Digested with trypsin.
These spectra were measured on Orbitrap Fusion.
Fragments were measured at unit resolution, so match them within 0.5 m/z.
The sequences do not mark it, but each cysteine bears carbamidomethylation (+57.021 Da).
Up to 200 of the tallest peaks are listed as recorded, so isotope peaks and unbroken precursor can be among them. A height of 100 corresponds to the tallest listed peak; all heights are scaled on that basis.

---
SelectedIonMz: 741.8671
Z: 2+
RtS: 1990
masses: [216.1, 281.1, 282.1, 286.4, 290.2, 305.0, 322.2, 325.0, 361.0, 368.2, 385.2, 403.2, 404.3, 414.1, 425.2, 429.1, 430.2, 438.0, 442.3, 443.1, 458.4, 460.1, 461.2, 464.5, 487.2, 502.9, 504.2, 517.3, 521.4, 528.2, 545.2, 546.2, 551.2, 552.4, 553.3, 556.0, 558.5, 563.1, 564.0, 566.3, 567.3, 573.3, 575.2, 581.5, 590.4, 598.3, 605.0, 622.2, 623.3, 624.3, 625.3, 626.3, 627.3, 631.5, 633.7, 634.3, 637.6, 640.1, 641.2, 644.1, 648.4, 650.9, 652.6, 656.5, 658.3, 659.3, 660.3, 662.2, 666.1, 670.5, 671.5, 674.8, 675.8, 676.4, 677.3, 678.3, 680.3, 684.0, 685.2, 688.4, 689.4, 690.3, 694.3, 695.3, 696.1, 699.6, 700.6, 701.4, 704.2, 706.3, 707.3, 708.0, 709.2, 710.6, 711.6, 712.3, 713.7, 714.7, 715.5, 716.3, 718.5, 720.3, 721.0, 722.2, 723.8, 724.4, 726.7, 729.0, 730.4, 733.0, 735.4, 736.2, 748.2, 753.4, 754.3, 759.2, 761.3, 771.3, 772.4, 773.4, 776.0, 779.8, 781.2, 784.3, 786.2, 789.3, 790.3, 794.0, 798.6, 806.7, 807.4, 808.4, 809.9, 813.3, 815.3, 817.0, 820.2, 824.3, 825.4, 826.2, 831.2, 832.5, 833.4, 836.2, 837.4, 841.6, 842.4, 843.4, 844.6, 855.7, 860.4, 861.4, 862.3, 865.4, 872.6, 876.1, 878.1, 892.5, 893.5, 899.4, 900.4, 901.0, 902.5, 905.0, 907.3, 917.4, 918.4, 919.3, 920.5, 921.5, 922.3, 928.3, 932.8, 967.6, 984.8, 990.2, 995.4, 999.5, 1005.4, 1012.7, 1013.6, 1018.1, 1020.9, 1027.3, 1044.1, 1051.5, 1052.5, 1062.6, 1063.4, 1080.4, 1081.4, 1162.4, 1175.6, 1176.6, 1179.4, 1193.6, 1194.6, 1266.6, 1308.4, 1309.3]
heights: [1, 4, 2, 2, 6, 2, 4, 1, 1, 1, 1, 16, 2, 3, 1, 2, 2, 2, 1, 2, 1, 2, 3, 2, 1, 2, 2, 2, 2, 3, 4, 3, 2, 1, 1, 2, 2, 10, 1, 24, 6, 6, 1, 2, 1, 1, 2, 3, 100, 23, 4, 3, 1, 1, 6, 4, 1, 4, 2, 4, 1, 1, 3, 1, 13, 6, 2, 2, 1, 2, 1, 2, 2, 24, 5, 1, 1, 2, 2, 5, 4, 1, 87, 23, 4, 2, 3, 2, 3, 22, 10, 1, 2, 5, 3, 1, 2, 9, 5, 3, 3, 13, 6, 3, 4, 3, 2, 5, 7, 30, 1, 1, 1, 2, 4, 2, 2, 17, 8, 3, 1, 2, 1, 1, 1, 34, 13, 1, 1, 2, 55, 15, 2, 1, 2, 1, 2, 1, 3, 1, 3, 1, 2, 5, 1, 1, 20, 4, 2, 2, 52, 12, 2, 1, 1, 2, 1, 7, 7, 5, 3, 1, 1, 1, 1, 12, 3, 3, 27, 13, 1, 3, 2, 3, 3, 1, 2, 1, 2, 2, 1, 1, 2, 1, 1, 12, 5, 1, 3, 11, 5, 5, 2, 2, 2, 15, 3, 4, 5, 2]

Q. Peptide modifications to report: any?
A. No, none to report.

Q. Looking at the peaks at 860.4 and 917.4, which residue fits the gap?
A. The gap equals 57.0 and corresponds to glycine (G), which has a residue mass of 57.0.

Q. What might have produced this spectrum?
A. TDSQMLIAGYLDR
Probability correct: 99%
Also possible: -

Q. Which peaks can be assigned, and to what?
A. 290.2: y2, 403.2: y3, 404.3: y3 13C, 414.1: b4-H2O, 545.2: b5-H2O, 563.1: b5, 564.0: b5 13C, 566.3: y4, 567.3: y4 13C, 623.3: y5, 624.3: y5 13C, 658.3: b6-H2O, 676.4: b6 or y6-H2O, 694.3: y6, 695.3: y6 13C, 733.0: parent-H2O++, 761.3: a7, 771.3: b7-H2O, 772.4: b7-H2O 13C, 789.3: b7, 790.3: b7 13C, 807.4: y7, 808.4: y7 13C, 842.4: b8-H2O, 860.4: b8, 861.4: b8 13C, 899.4: b9-H2O, 917.4: b9, 918.4: b9 13C, 920.5: y8, 921.5: y8 13C, 1051.5: y9, 1063.4: b10-NH3, 1080.4: b10, 1081.4: b10 13C, 1193.6: b11, 1194.6: b11 13C, 1266.6: y11

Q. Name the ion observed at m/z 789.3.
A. m/z 789.3: b7, the first 7 residues (TDSQMLI), charge 1+.